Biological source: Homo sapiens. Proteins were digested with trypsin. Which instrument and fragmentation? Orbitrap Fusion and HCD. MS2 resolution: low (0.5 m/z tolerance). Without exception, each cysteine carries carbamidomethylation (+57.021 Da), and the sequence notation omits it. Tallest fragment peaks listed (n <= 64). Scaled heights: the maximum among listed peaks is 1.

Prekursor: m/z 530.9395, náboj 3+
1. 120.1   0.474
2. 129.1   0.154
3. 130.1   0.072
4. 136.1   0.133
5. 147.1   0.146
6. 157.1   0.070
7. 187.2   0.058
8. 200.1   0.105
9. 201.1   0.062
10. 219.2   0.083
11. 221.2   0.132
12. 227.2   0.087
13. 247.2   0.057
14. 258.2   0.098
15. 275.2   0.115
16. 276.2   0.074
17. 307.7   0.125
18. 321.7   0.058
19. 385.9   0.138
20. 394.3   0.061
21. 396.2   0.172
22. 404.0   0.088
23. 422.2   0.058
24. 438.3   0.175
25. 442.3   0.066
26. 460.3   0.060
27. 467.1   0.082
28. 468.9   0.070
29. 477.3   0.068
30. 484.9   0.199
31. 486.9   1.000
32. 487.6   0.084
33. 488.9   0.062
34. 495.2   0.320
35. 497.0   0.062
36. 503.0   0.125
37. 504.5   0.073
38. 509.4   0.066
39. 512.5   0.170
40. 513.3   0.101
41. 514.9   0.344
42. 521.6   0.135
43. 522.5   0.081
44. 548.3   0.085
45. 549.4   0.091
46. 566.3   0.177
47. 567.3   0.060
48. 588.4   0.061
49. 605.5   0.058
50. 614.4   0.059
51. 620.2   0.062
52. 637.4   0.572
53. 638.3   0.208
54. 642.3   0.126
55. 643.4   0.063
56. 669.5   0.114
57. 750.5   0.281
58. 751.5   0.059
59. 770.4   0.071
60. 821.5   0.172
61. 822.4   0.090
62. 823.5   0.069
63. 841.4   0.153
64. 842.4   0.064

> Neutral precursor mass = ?
1589.797 Da, found by subtracting 1.00728 from the m/z and multiplying the difference by 3.

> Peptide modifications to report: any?
Yes, it has oxidation on M3.

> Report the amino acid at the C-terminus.
Lysine, written K.

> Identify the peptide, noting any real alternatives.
{"TFM[+15.9949]VFQALAQYQK": "high, 99%"}

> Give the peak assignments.
  120.1 immonium F
  136.1 immonium Y
  147.1 y1
  221.2 a2
  258.2 y2-NH3
  275.2 y2
  385.9 b6++
  396.2 b3
  438.3 y3
  477.3 b4-H2O
  495.2 b4
  548.3 y4-H2O
  566.3 y4
  567.3 y4 isotope
  637.4 y5
  638.3 y5 isotope
  642.3 b5
  643.4 b5 isotope
  750.5 y6
  751.5 y6 isotope
  770.4 b6
  821.5 y7
  822.4 y7 isotope
  841.4 b7
  842.4 b7 isotope

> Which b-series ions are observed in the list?
b3, b4, b5, b6 and b7.